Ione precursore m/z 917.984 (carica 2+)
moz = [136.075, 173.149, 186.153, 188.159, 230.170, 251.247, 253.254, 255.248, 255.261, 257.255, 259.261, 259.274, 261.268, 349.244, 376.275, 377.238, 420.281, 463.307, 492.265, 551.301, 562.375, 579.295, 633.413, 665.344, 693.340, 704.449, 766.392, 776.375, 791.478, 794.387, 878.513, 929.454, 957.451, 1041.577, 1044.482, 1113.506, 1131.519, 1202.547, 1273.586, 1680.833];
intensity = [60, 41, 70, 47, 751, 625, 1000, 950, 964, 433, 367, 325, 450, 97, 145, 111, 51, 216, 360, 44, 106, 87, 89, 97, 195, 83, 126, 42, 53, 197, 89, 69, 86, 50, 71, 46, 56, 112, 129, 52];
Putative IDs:
- [TMT6plex]-FDSNTYSSAAVSK[TMT6plex]	confident, 99%
Mods: a TMT 6/10/11-plex tag on the N-terminus and a TMT 6/10/11-plex tag on K13
Share of listed intensity explained: 40%
Bond coverage: 12 of 12
Protein: Metalloendopeptidase (MGAL_10B089820, A0A8B6E910)
Protein positions: 503-515
Organism: Mytilus galloprovincialis
Measured neutral mass: 1833.953 Da
Order not shown by the fragments: none
Labelled peaks: y1 (376.275); y2 (463.307); y3 (562.375); y4 (633.413); y5 (704.449); y6 (791.478); y7 (878.513); y8 (1041.577); b1 (377.238); b2 (492.265); b3 (579.295); b4 (693.340); b5 (794.387); b6 (957.451); b7 (1044.482); b8 (1131.519); b9 (1202.547); b10 (1273.586); b5-H2O (776.375); b8-H2O (1113.506); a1 (349.244); a3 (551.301); a4 (665.344); a5 (766.392); a6 (929.454); immonium Y (136.075); tag ion (230.170)

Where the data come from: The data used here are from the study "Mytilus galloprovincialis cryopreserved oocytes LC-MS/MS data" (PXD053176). Organism: Mytilus galloprovincialis. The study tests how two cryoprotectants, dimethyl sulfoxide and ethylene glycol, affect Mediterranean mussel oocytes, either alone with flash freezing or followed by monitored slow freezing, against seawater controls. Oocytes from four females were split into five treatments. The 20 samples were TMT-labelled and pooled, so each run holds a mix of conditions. Sample conditions: material: oocytes; multiplexed conditions: seawater control, DMSO 1.5 M, ethylene glycol 1.5 M, each cryoprotectant with flash freezing or monitored slow freezing; fraction: 5. Protease used: trypsin. The instrument in this experiment was LTQ Orbitrap Elite.